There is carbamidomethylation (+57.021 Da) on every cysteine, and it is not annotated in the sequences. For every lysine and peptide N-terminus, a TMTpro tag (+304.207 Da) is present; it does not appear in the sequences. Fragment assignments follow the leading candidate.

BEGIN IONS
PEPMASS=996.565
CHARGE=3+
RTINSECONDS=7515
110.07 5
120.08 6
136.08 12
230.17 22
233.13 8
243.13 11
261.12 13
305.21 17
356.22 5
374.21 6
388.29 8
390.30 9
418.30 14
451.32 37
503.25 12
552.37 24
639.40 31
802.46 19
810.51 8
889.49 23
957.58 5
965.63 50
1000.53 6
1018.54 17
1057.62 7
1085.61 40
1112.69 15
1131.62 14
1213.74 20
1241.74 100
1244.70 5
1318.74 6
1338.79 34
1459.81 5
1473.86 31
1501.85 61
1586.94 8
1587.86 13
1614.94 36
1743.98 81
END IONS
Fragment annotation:
m/z 120.08: immonium F
m/z 136.08: immonium Y
m/z 233.13: PY-CO internal
m/z 243.13: LE internal
m/z 261.12: PY internal
m/z 305.21: whole tag
m/z 356.22: LEI internal
m/z 374.21: PYL internal
m/z 390.30: a1
m/z 418.30: b1
m/z 451.32: y1
m/z 503.25: EPYL internal
m/z 552.37: y2
m/z 639.40: y3
m/z 802.46: y4
m/z 889.49: y5
m/z 965.63: b3
m/z 1000.53: y6-H2O
m/z 1018.54: y6
m/z 1112.69: b4
m/z 1131.62: y7
m/z 1213.74: a5
m/z 1241.74: b5
m/z 1244.70: y8
m/z 1338.79: b6
m/z 1473.86: a7
m/z 1501.85: b7
m/z 1586.94: a8
m/z 1614.94: b8
m/z 1743.98: b9
Possible peptides: {"LKDFEPYLEILESYSTK": 0.99}
Formula: C121[13C]21H222N22[15N]6O40 | Monoisotopic mass: 2986.6725 Da | Protein match: Sphingosine-1-phosphate lyase 1 (Sgpl1, Q8R0X7) | Protein positions: 9-25 | Neutral mass: 2986.673 Da

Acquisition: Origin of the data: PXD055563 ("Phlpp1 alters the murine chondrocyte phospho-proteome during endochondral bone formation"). Species: Mus musculus. Digestion of the proteins employed trypsin. Data were collected on Orbitrap Fusion Lumos.